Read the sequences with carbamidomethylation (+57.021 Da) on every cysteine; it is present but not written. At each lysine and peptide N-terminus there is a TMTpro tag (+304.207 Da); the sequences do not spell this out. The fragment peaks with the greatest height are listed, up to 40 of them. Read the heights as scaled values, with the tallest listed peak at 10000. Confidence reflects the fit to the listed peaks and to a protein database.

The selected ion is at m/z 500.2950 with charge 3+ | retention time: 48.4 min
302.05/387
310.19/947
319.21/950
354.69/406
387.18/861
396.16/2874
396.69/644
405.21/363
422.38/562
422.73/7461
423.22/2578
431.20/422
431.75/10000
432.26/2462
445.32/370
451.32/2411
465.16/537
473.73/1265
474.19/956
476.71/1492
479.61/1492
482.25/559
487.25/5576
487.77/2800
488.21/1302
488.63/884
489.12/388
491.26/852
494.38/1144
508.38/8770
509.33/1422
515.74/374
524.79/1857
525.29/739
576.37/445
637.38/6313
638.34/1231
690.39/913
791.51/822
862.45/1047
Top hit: TGINTAEGK [99%]
PTMs: only the fixed ones; Formula: C52[13C]14H113N13[15N]4O21; Matched intensity: 73%; Bond coverage: 6 of 8; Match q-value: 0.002; Residues the ladder does not order: T1-I3
Ion assignments: 319.21 is y3++, 354.69 is y4++, 387.18 is b5-H2O++, 396.16 is b5++ or y5-H2O++, 405.21 is y5++, 422.73 is b6-H2O++, 431.75 is b6++, 445.32 is b2-H2O, 451.32 is y1, 487.25 is b7-H2O++, 491.26 is y2-NH3, 494.38 is precursor-H2O+++, 508.38 is y2, 509.33 is y2 isotope, 515.74 is b8-H2O++, 524.79 is b8++, 576.37 is b3, 637.38 is y3, 638.34 is y3 isotope, 690.39 is b4, 791.51 is b5, 862.45 is b6

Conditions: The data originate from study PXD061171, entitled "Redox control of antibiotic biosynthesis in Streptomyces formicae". The biological source of the sample is Streptomyces formicae. Sample details: material: whole-cell biomass; medium: SFM agar; time: 5 days growth. The proteins were cleaved with trypsin. Tandem mass spectra were obtained on Orbitrap Eclipse by means of CID fragmentation. Fragment m/z values are accurate only to about 0.5.